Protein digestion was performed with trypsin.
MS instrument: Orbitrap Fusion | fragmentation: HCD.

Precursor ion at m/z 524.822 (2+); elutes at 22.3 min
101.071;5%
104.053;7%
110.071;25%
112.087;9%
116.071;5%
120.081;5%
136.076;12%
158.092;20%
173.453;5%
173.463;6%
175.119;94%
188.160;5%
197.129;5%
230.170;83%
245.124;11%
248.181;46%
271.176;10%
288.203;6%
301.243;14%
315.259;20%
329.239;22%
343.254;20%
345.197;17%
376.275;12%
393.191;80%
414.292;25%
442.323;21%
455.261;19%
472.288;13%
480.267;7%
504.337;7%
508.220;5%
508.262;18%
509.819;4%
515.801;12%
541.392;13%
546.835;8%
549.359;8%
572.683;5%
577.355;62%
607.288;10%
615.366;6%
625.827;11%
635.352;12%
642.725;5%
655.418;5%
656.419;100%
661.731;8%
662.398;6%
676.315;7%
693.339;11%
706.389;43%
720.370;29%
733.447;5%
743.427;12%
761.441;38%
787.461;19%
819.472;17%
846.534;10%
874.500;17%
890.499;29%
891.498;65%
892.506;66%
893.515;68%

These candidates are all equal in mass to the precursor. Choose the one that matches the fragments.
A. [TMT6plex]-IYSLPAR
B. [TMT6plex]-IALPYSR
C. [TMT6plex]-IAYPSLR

C. How many b and y ions match? 3 for A, 5 for B and 9 for C.

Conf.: confident
Fragment matches:
immonium R-NH3	112.087
immonium Y	136.076
y1-NH3	158.092
y1	175.119
cleaved tag	230.170
y2-NH3	271.176
y2	288.203
a1	315.259
b1	343.254
b2	414.292
y4-NH3	455.261
y4	472.288
a3	549.359
b3	577.355
y5	635.352
y6	706.389
a5	733.447
b5-H2O	743.427
b5	761.441
Another precursor seems to contribute: [TMT6plex]-VLVDMSR/2 at m/z 524.80, with y3 393.191, b2 442.323, y4 508.220, b3 541.392, y5 607.288, b4 656.419, y6 720.370, b5 787.461